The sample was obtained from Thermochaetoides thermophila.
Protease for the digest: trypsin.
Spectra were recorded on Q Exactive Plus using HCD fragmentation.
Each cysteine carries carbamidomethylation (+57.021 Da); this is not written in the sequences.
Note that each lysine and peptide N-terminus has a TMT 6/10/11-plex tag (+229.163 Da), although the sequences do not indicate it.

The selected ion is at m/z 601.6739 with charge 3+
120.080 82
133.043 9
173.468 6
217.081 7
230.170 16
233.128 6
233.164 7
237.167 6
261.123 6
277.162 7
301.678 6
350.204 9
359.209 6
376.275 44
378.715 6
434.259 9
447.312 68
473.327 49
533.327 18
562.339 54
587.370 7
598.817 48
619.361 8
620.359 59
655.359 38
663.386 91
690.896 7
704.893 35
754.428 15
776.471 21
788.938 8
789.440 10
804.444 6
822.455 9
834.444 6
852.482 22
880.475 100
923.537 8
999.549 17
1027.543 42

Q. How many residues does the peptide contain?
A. Length: 12 residues.

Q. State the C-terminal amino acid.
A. Lysine, K.

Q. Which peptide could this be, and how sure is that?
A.
1) GFVSPYFITDAK (0.99)

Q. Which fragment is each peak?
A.
- b6, 880.475
- y4, 663.386
- F immonium, 120.080
- y2, 447.312
- b4, 620.359
- y3, 562.339
- y1, 376.275
- b7, 1027.543
- a6, 852.482
- y5, 776.471
- b3, 533.327
- a7, 999.549
- whole tag, 230.170
- b2, 434.259
- y6, 923.537
- TD internal, 217.081
- PY-CO internal, 233.128
- PY internal, 261.123

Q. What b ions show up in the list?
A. b2, b3, b4, b6 and b7.